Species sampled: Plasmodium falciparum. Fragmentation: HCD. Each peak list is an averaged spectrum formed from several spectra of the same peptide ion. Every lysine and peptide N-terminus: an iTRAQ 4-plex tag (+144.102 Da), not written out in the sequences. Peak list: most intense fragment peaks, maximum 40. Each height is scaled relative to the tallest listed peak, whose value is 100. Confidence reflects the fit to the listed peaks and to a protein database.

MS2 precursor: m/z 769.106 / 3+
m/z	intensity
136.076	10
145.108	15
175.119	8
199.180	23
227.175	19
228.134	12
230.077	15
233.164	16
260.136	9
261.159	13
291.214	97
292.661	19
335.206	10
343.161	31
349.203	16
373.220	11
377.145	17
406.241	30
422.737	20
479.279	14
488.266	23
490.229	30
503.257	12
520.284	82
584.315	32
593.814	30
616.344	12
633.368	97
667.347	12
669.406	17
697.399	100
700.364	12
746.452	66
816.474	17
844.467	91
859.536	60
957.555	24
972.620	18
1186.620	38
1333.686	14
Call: DINPLFINDFILILNDK 99%
Formula: C103[13C]6H173N23[15N]2O29
Matched intensity: 86%
Bonds covered: 14 of 16
Residues whose order the peaks leave open: N3-P4, N8-D9
Assigned peaks:
136.076	10	unassigned
145.108	15	whole tag
175.119	8	unassigned
199.180	23	int(IL-28)
227.175	19	int(IL)
228.134	12	int(IN)
230.077	15	int(ND)
233.164	16	int(LF-28)
260.136	9	b1
261.159	13	int(LF)
291.214	97	y1
292.661	19	unassigned
335.206	10	unassigned
343.161	31	int(IND)
349.203	16	unassigned
373.220	11	b2
377.145	17	int(NDF)
406.241	30	y2
422.737	20	unassigned
479.279	14	unassigned
488.266	23	unassigned
490.229	30	int(FIND)
503.257	12	y3-17
520.284	82	y3
584.315	32	b4
593.814	30	unassigned
616.344	12	y4-17
633.368	97	y4
667.347	12	unassigned
669.406	17	a5
697.399	100	b5
700.364	12	int(PLFIND)
746.452	66	y5
816.474	17	a6
844.467	91	b6
859.536	60	y6
957.555	24	b7
972.620	18	y7
1186.620	38	b9
1333.686	14	b10